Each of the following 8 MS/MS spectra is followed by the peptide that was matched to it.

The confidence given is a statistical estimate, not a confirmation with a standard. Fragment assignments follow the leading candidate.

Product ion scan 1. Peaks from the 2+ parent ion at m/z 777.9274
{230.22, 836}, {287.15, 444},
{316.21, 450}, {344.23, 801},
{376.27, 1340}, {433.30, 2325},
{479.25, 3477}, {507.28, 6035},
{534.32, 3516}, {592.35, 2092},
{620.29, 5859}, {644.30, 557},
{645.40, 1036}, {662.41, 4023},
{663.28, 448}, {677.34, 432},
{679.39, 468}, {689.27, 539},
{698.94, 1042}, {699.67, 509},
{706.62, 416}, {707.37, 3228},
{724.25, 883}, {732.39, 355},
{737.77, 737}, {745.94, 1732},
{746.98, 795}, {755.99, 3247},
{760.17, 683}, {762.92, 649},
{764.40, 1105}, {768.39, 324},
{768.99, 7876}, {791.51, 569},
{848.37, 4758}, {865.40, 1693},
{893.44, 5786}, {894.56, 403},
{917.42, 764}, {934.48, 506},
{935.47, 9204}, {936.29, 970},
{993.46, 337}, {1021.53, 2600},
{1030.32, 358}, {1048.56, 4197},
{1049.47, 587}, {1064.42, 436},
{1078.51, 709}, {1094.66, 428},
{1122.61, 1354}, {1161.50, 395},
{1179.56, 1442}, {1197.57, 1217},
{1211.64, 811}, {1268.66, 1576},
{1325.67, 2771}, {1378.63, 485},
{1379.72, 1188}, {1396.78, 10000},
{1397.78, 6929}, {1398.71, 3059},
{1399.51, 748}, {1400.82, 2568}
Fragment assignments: 935.47 (y7) | 768.99 (precursor-H2O^2) | 507.28 (b3) | 620.29 (b4) | 893.44 (b7) | 848.37 (y6) | 1048.56 (y8) | 662.41 (y4) | 534.32 (y3) | 479.25 (a3) | 707.37 (b5) | 1021.53 (b8) | 433.30 (y2) | 592.35 (a4) | 865.40 (a7) | 1268.66 (y10) | 1179.56 (b10) | 1122.61 (b9) | 376.27 (y1) | 764.40 (b6) | 645.40 (y4-NH3) | 936.29 (y7 iso1) | 1211.64 (y9) | 344.23 (b2) | 917.42 (y7-H2O) | 1049.47 (y8 iso1) | 791.51 (y5) | 644.30 (y4-H2O) | 689.27 (b5-H2O) | 679.39 (a5) | 316.21 (a2) | 663.28 (y4 iso1) | 287.15 (b1) | 894.56 (b7 iso1) | 1161.50 (b10-H2O) | 993.46 (a8)
First choice: [TMT6plex]-GGYISGEQTGK[TMT6plex] [0.99]

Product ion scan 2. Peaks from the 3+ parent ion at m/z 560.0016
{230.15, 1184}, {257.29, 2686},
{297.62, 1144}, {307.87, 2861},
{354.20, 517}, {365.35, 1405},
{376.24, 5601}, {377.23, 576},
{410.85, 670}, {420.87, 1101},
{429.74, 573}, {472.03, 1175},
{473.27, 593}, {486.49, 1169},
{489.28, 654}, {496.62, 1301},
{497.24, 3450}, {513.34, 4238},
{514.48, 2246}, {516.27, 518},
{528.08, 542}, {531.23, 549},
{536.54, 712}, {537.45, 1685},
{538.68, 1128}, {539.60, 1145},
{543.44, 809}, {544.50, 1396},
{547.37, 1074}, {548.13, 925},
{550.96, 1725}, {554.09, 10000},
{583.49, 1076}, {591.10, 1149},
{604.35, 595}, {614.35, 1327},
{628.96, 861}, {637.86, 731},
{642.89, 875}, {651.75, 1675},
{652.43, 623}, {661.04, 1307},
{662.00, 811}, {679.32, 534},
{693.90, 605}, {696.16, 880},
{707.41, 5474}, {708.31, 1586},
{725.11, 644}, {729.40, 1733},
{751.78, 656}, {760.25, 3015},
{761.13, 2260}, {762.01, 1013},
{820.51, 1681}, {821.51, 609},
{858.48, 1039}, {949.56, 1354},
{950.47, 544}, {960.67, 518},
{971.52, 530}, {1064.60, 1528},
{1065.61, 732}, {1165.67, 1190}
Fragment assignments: 554.09 (precursor-H2O^3) | 376.24 (y1) | 707.41 (b5) | 513.34 (y2) | 497.24 (b3) | 307.87 (y3^2) | 257.29 (y2^2) | 729.40 (y4) | 820.51 (b6) | 651.75 (b10^2) | 708.31 (b5 iso1) | 1064.60 (b8) | 365.35 (y4^2) | 949.56 (b7) | 614.35 (y3) | 1165.67 (b9) | 486.49 (y6^2) | 420.87 (y5-H2O^2) | 583.49 (b9^2) | 858.48 (y5) | 642.89 (b10-H2O^2) | 1065.61 (b8 iso1) | 410.85 (b6^2) | 821.51 (b6 iso1) | 377.23 (y1 iso1) | 429.74 (y5^2) | 950.47 (b7 iso1) | 971.52 (y6) | 354.20 (b5^2)
First choice: [TMT6plex]-GPLPIIEDTHK[TMT6plex] [0.99]

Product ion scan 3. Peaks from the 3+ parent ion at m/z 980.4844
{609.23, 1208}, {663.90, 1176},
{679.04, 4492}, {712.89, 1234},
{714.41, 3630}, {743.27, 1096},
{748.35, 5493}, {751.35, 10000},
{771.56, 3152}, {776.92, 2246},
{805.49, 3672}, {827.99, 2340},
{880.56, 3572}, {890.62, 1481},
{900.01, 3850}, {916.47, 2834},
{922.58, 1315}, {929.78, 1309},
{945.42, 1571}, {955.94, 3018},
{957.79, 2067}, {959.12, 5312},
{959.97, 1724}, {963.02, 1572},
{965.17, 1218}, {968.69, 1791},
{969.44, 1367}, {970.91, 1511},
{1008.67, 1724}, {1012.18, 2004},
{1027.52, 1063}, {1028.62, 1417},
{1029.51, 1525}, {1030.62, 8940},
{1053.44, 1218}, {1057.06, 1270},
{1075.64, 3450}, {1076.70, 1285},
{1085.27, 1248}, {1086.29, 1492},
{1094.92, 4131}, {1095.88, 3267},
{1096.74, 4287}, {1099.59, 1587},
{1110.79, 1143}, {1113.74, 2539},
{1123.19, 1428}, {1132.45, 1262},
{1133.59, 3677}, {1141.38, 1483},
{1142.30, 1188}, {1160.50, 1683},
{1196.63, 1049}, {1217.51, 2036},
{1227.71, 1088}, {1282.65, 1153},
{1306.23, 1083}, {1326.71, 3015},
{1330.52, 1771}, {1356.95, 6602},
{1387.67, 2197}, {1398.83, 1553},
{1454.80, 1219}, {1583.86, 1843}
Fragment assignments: 751.35 (y4) | 1030.62 (b15^2) | 1094.92 (b16^2) | 900.01 (b13^2) | 880.56 (y5) | 771.56 (b11^2) | 1326.71 (b9 or y18^2) | 1217.51 (b18^2) | 1099.59 (b7) | 1398.83 (y9) | 1454.80 (b10) | 663.90 (b9^2) | 1282.65 (b19^2) | 743.27 (y10^2) | 1227.71 (b8) | 1027.52 (y6)
First choice: [Acetyl]-MNFSGK[TMT6plex]YQVQSQENFEPFMK[TMT6plex] [0.99]

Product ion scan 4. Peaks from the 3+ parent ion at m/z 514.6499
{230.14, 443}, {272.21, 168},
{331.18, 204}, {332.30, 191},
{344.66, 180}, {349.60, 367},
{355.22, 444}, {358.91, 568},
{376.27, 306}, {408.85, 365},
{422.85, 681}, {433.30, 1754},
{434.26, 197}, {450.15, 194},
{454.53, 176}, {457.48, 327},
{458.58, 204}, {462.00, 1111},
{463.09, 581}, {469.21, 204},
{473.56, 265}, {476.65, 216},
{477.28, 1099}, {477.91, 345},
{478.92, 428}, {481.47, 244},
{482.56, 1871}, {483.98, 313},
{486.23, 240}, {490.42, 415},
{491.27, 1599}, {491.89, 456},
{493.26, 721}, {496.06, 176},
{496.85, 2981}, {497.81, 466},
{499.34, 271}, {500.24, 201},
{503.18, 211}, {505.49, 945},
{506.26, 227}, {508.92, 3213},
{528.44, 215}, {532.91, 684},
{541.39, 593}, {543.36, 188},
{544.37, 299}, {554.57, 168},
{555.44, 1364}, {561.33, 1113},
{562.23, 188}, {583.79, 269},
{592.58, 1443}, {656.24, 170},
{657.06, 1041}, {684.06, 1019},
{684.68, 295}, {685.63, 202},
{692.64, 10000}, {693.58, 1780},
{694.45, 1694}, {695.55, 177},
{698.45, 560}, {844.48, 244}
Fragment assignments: 508.92 (precursor-H2O^3) | 482.56 (b4-H2O^2) | 433.30 (y2) | 491.27 (b4^2) | 592.58 (y6^2) | 555.44 (b5^2) | 561.33 (y3) | 376.27 (y1) | 844.48 (b3) | 331.18 (a1) | 434.26 (y2 iso1) | 562.23 (y3 iso1)
First choice: [TMT6plex]-EK[TMT6plex]QHQGK[TMT6plex] [0.98]

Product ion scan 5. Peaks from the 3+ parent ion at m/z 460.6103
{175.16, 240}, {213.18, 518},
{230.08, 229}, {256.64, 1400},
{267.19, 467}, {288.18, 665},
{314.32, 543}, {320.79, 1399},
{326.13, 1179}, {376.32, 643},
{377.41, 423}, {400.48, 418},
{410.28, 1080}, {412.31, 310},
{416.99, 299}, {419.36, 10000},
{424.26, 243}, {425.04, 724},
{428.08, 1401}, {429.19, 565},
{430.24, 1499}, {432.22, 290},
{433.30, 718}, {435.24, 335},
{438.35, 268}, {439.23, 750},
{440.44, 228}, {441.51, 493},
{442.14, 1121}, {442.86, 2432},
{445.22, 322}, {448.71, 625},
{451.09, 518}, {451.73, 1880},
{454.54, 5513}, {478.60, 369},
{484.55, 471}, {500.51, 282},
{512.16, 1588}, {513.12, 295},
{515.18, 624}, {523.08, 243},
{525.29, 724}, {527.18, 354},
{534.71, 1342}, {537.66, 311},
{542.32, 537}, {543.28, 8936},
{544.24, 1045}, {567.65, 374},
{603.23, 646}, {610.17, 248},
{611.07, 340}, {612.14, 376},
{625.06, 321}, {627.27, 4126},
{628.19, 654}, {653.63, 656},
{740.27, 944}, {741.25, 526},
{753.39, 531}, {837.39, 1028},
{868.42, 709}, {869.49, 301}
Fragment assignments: 419.36 (y7^2) | 543.28 (b3) | 454.54 (precursor-H2O^3) | 627.27 (y5) | 512.16 (y4) | 430.24 (b2) | 256.64 (y4^2) | 320.79 (b4^2) | 410.28 (y7-H2O^2) | 544.24 (b3 iso1) | 837.39 (y7) | 740.27 (y6) | 525.29 (b3-H2O) | 868.42 (b6) | 288.18 (y2) | 628.19 (y5 iso1) | 603.23 (b9^2) | 753.39 (b5) | 741.25 (y6 iso1) | 869.49 (b6 iso1) | 513.12 (y4 iso1) | 175.16 (y1)
First choice: [TMT6plex]-ISIPLDSHLR [0.99]

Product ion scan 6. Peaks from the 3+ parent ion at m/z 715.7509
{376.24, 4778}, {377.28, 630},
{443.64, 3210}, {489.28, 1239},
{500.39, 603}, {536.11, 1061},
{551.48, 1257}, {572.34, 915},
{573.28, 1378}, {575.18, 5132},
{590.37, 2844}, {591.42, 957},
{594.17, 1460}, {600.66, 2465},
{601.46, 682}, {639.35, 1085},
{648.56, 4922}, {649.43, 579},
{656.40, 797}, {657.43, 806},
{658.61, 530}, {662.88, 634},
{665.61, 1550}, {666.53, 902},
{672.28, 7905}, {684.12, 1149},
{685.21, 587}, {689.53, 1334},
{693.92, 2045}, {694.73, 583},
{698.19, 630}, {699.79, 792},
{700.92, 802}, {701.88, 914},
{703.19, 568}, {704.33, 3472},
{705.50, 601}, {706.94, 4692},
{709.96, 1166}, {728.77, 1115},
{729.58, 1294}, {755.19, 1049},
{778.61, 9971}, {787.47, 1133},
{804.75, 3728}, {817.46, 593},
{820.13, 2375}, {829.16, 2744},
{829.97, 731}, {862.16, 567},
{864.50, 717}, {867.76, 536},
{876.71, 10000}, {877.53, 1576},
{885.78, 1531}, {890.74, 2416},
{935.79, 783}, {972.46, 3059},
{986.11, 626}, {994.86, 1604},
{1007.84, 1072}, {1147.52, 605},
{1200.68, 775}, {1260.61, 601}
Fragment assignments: 876.71 (b15-H2O^2) | 778.61 (b13^2) | 376.24 (y1) | 590.37 (y3) | 829.16 (b14^2 or y13-H2O^2) | 600.66 (b10^2) | 820.13 (b14-H2O^2) | 885.78 (b15^2) | 573.28 (y3-NH3) | 689.53 (y4) | 551.48 (b9^2) | 489.28 (y2) | 709.96 (precursor-H2O^3) | 728.77 (b12^2) | 639.35 (b5-NH3) | 591.42 (y3 iso1) | 572.34 (y3-H2O) | 656.40 (b5) | 1200.68 (b10) | 377.28 (y1 iso1) | 817.46 (y5)
First choice: [TMT6plex]-GPSGQGQFLVQQVTLK[TMT6plex] [0.90]

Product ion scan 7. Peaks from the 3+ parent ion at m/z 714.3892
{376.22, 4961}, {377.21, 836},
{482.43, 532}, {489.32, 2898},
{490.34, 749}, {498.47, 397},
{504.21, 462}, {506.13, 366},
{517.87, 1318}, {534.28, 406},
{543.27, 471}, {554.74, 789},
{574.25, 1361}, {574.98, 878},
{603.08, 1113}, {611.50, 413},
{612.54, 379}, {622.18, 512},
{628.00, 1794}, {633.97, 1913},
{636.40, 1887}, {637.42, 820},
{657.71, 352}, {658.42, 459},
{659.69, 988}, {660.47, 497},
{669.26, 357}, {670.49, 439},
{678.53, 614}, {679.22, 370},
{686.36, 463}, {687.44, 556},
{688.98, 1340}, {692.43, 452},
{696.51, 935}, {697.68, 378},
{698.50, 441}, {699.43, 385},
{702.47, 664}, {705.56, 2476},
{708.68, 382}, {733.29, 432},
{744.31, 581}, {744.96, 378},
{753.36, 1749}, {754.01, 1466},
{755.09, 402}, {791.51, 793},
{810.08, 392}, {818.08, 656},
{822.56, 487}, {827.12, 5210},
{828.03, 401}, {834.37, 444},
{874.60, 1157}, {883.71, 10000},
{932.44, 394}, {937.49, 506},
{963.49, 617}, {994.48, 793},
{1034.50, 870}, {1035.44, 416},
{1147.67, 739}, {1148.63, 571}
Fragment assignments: 883.71 (b15^2) | 827.12 (b14^2) | 376.22 (y1) | 489.32 (y2) | 636.40 (y3) | 753.36 (b13^2) | 574.25 (b9^2) | 688.98 (b12^2) | 517.87 (b8^2) | 874.60 (b15-H2O^2 or y15-NH3^2) | 603.08 (b10^2) | 1034.50 (b8) | 637.42 (y3 iso1) | 994.48 (y7) | 490.34 (y2 iso1) | 1147.67 (b9) | 963.49 (b7) | 1148.63 (b9 iso1) | 622.18 (b4) | 937.49 (y6) | 822.56 (y5) | 834.37 (b6) | 1035.44 (b8 iso1)
First choice: [TMT6plex]-M[Oxidation]GTSVLEALGDGEFIK[TMT6plex] [0.99]

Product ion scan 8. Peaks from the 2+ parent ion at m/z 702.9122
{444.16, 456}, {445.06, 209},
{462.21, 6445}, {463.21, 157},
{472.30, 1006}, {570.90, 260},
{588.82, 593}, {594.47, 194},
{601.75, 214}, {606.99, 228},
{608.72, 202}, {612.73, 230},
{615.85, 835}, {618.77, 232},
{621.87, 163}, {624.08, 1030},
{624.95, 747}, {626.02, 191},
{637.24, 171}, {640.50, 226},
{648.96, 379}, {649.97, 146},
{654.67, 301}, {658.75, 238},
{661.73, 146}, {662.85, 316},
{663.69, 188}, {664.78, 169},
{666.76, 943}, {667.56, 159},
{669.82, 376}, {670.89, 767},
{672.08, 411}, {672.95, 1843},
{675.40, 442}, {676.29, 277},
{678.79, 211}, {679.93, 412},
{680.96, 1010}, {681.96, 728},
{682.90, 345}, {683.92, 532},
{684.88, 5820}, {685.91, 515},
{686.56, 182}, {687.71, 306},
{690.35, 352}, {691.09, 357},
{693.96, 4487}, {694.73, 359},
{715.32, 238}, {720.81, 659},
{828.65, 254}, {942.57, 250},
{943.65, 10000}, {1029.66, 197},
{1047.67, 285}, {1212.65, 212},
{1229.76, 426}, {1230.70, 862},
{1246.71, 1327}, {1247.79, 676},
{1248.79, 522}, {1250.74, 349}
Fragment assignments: 943.65 (b4) | 462.21 (y4) | 693.96 (precursor-H2O^2) | 472.30 (b4^2) | 1230.70 (b7) | 615.85 (b7^2) | 444.16 (y4-H2O) | 690.35 (y6) | 1047.67 (y7) | 828.65 (b3) | 1212.65 (b7-H2O) | 463.21 (y4 iso1)
First choice: [TMT6plex]-QK[TMT6plex]IDGTER [0.95]

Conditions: Species: Rattus norvegicus. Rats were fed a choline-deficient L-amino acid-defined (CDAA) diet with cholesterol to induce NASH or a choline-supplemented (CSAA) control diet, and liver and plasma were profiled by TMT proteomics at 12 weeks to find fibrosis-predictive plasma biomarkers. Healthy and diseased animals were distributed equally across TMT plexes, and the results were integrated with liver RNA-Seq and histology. Sample conditions: strain: Han Wistar (RjHan:WI); time: 12 weeks on diet; diet: CDAA and CSAA animals mixed in one TMT plex. The digest was prepared with trypsin. Measured on Orbitrap Fusion Lumos (CID). Low-resolution MS/MS; allow 0.5 m/z on fragment masses.